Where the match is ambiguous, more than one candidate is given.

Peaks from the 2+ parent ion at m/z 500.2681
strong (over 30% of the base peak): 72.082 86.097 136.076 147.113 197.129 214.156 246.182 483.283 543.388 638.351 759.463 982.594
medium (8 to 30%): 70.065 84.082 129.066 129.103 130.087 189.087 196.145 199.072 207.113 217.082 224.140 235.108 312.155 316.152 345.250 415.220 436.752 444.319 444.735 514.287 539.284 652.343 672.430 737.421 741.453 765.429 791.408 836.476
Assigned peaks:
72.082	imm V
86.097	imm L/I
136.076	imm Y
207.113	a2
235.108	b2
652.343	y6
765.429	y7
836.476	y8
Peptide matches:
* YALGTVGYR (0.75)
* QSWPSPAVK (0.05)
More than one peptide fits the precursor and some of the fragments.
Measured neutral mass: 998.522 Da
Apparently also in the isolation window: QISEVVVVK, 2+, precursor 500.81. Ions: y1 147.113, y2 246.182, y3 345.250, y4 444.319, y5 543.388, y6 672.430, y7 759.463

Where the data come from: Species sampled: Homo sapiens. Experimental condition: extract: MHC class I immunoprecipitated peptides. No enzymatic digestion preceded the measurement of these peptides. The data come from orbitrap.